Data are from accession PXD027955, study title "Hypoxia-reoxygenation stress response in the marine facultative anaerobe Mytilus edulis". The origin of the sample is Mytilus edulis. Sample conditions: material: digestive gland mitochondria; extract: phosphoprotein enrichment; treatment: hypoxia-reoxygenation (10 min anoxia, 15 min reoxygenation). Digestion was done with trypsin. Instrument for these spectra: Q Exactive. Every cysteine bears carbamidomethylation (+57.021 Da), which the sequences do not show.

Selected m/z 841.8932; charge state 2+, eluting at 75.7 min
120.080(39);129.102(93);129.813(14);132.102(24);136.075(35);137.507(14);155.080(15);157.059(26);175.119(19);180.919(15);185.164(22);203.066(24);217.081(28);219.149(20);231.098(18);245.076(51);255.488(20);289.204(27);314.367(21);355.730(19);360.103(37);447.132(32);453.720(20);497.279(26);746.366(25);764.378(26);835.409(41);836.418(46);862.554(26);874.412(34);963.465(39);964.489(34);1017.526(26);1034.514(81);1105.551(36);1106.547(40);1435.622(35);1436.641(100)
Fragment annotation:
- 132.102: y1 +L
- 764.378: b6
- 835.409: b7 +A
- 963.465: b8 +Q
- 1034.514: b9 +A
- 1105.551: b10 +A
- 1436.641: b13 +SDE
- 746.366: b6-H2O
- 360.103: int(DED)
- 447.132: int(SDED)
- 136.075: imm(Y)
- 1106.547: b10 M+1
Suggested sequence: KYELTEAQAASDEDL
Posterior probability: 99%
Other contenders: -
PTMs: none
Molecular formula: C71H111N17O30
Monoisotopic mass: 1681.7683 Da
Mass error: +2.1 ppm
Intensity explained: 41%
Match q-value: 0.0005
From protein: Peptidyl-prolyl cis-trans isomerase (MEDL_31122, A0A8S3SH88)
Organism: Mytilus edulis
Precursor neutral mass: 1681.772 Da